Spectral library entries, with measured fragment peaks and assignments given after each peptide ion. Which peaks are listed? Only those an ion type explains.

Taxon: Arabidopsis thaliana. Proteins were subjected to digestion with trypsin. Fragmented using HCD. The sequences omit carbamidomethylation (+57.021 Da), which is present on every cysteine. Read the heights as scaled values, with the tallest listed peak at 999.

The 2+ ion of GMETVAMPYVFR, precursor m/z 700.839
883.449 : 999 [y7],
681.372 : 638 [y5],
812.411 : 330 [y6],
189.069 : 291 [b2],
982.519 : 276 [y8],
1083.564 : 236 [y9],
161.074 : 222 [a2],
175.118 : 153 [y1],
664.345 : 140 [y5-NH3],
401.148 : 134 [b4-H2O],
261.123 : 129 [internal PY],
213.087 : 120 [internal ET-H2O],
1212.602 : 120 [y10],
360.192 : 102 [internal PYV],
318.112 : 82 [b3],
322.186 : 75 [y2],
305.157 : 66 [y2-NH3],
233.130 : 54 [internal PY-CO],
272.161 : 44 [internal TVA],
231.097 : 44 [internal ET],
421.259 : 41 [y3],
201.123 : 39 [internal TV],
173.127 : 33 [internal TV-CO]
Match probability: 99%

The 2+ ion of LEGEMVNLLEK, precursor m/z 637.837
215.139 : 999 [a2],
1032.545 : 551 [y9],
243.134 : 395 [b2],
846.477 : 280 [y7],
616.368 : 278 [y5],
715.437 : 267 [y6],
389.240 : 174 [y3],
1161.588 : 167 [y10],
276.156 : 145 [y2],
502.326 : 144 [y4],
258.145 : 121 [y2-H2O],
345.160 : 113 [internal MVN],
300.155 : 95 [b3],
147.113 : 94 [y1],
318.112 : 91 [internal GEM],
327.204 : 82 [internal VNL],
316.115 : 80 [internal EGE],
187.072 : 79 [internal EG],
228.134 : 74 [internal NL],
341.219 : 66 [internal NLL],
975.522 : 62 [y8],
130.086 : 59 [y1-NH3],
1143.564 : 56 [y10-H2O],
129.102 : 56 [y1-H2O],
755.341 : 55 [b7-H2O],
298.105 : 55 [internal EGE-H2O],
458.245 : 55 [internal MVNL],
470.264 : 52 [internal NLLE],
200.139 : 51 [internal NL-CO],
417.180 : 50 [internal GEMV],
214.119 : 49 [internal VN],
756.331 : 46 [b7-NH3]
Match probability: 99%

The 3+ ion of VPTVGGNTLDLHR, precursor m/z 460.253
540.290 : 999 [y4],
175.119 : 725 [y1],
425.262 : 681 [y3],
982.505 : 592 [y9],
653.373 : 404 [y5],
312.178 : 262 [y2],
965.478 : 230 [y9-NH3],
280.166 : 208 [b3-H2O],
169.134 : 185 [a2],
754.422 : 173 [y6],
1081.574 : 134 [y10],
273.118 : 120 [internal GNT],
197.128 : 117 [b2]
Match probability: 99%

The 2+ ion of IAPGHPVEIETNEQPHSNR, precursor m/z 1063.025
1649.781 : 999 [y14],
292.140 : 259 [internal PGH],
970.962 : 233 [y17^2],
610.307 : 177 [y5],
1211.541 : 149 [y10],
1453.659 : 134 [y12],
1082.495 : 133 [y9],
476.261 : 132 [b5],
1324.621 : 122 [y11],
885.424 : 113 [y15-H2O^2 isotope],
448.267 : 106 [a5],
1632.746 : 99 [y14-NH3],
1552.747 : 81 [y13],
825.394 : 80 [y14^2],
884.918 : 74 [y15-H2O^2],
738.362 : 68 [y6],
893.925 : 60 [y15^2],
363.176 : 57 [internal QPH]
Match probability: 99%